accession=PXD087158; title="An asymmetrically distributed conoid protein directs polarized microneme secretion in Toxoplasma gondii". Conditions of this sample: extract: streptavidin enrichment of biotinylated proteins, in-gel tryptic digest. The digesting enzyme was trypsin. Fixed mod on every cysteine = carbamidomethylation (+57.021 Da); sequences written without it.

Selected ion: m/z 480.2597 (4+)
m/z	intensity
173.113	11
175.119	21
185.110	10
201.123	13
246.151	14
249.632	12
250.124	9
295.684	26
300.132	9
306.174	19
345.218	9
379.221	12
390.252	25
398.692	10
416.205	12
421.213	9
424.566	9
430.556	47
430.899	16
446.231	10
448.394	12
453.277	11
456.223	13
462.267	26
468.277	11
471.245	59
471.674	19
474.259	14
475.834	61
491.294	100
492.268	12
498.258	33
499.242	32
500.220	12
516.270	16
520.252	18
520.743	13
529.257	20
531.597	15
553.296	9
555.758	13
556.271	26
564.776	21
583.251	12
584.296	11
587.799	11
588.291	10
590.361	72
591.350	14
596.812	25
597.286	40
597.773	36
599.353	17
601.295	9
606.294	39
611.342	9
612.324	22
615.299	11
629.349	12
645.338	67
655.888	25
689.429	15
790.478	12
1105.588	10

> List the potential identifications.
QHLHLPSDEATVVTSKR - 0.99

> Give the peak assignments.
175.119 [y1+], 390.252 [y3+], 491.294 [y4+], 246.151 [y4++], 590.361 [y5+], 295.684 [y5++], 689.429 [y6+], 345.218 [y6++], 790.478 [y7+], 1105.588 [y10+], 553.296 [y10++], 596.812 [y11++], 645.338 [y12++], 430.556 [y12+++], 516.270 [b4+], 629.349 [b5+], 529.257 [b9++], 564.776 [b10++], 615.299 [b11++], 587.799 [y11-H2O++], 588.291 [y11-NH3++], 498.258 [b4-H2O+], 499.242 [b4-NH3+], 249.632 [b4-H2O++], 250.124 [b4-NH3++], 611.342 [b5-H2O+], 612.324 [b5-NH3+], 306.174 [b5-H2O++], 456.223 [b8-NH3++], 520.252 [b9-H2O++], 520.743 [b9-NH3++], 606.294 [b11-H2O++], 201.123 [internal TV]

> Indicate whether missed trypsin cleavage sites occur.
1, on the C-terminal side of K16.

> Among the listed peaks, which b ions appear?
b4, b5, b9, b10 and b11.

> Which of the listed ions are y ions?
y1, y3, y4, y5, y6, y7, y10, y11 and y12.

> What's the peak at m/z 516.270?
mz=516.270; ion=b4+; description=the first 4 residues (QHLH), charge 1+